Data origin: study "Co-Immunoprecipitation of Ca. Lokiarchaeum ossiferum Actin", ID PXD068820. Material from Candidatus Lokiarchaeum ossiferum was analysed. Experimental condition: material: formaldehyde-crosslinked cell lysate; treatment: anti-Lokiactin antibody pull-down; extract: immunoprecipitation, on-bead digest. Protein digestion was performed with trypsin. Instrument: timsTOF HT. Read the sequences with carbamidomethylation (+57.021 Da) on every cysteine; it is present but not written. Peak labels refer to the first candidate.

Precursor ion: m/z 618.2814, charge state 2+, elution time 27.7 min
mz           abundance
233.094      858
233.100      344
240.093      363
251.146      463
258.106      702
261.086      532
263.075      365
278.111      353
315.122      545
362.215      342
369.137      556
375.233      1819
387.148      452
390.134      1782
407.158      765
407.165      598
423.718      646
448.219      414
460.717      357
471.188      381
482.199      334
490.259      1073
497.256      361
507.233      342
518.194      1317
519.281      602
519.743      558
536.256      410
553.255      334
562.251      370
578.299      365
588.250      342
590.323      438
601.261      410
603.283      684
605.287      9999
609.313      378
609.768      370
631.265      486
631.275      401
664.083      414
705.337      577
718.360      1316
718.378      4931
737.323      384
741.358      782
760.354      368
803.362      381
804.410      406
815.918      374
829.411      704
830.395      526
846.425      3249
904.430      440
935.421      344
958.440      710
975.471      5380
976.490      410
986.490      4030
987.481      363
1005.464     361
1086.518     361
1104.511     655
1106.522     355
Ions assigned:
ion	m/z
y3	375.233
y4	490.259
y5	605.287
y6	718.378
y7	846.425
y7 2+	423.718
y8	975.471
y9	1104.511
b2	261.086
b3	390.134
b4	518.194
b5	631.275
y7-NH3	829.411
y8-NH3	958.440
y9-H2O	1086.518
a2	233.094
a5	603.283
prec-NH3 2+	609.768
int EQ	258.106
int EEQ-H2O	369.137
int EEQ	387.148
Interpretation: MEEQLN[Deamidated]DISR
Confidence: 0.99
Modifications: deamidation on N6
Error: -1.4 ppm
Matched intensity: 62%
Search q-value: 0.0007
Protein match: Chromosome partition protein Smc (NEF87_002809, A0ABY6HSN6)
Taxon: Candidatus Lokiarchaeum